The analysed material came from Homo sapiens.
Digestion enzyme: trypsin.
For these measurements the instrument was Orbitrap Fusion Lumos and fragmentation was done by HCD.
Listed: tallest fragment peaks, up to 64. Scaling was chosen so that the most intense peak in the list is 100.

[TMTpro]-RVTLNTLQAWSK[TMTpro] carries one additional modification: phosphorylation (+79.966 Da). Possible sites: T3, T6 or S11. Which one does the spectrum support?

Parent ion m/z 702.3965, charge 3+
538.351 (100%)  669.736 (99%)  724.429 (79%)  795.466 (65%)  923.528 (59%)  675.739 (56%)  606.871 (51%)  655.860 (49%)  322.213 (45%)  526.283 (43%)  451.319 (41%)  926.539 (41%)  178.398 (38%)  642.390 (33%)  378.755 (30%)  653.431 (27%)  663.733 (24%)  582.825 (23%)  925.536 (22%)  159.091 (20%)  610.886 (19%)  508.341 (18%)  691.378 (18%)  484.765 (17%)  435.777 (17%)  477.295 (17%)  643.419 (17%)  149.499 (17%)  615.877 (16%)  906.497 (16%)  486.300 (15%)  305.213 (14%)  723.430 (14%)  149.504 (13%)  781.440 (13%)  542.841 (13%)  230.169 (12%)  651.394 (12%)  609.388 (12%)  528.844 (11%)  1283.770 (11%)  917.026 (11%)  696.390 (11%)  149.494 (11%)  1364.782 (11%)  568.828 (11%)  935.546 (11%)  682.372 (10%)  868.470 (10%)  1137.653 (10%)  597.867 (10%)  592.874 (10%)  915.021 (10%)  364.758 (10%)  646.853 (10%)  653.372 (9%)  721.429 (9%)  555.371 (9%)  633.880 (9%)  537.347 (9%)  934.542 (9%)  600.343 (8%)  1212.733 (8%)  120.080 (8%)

T3 carries the modification: [TMTpro]-RVT[Phospho]LNTLQAWSK[TMTpro]. T3 accounts for b_5^2+ at 484.765, y_7 at 1137.653 and y_9 at 1364.782, which T6 cannot do. There is a fit between y_2 at 538.351, y_4 at 795.466 and y_5 at 923.528 and T3, and none between y_2 at 538.351, y_4 at 795.466 and y_5 at 923.528 and S11.

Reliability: near certain
Interpreted peaks: imm(W) (159.091), tag ion (305.213), b_3-H3PO4^2+ (322.213), b_4-H3PO4^2+ (378.755), b_5-H3PO4^2+ (435.777), y_1 (451.319), b_5^2+ (484.765), b_6-H3PO4^2+ (486.300), b_6-H2O^2+ (526.283), y_2 (538.351), b_7-H3PO4^2+ (542.841), b_7-H2O^2+ (582.825), b_8-H3PO4^2+ (606.871), b_9-H3PO4^2+ (642.390), b_3-H3PO4 (643.419), b_8-H2O^2+ (646.853), b_8^2+ (655.860), p-H3PO4^3+ (669.736), b_9-H2O^2+ (682.372), b_9^2+ (691.378), p-H2O^3+ (696.390), y_3 (724.429), y_4 (795.466), y_5-NH3 (906.497), y_5 (923.528), y_7 (1137.653), b_8-H3PO4 (1212.733), b_9-H3PO4 (1283.770), y_9 (1364.782)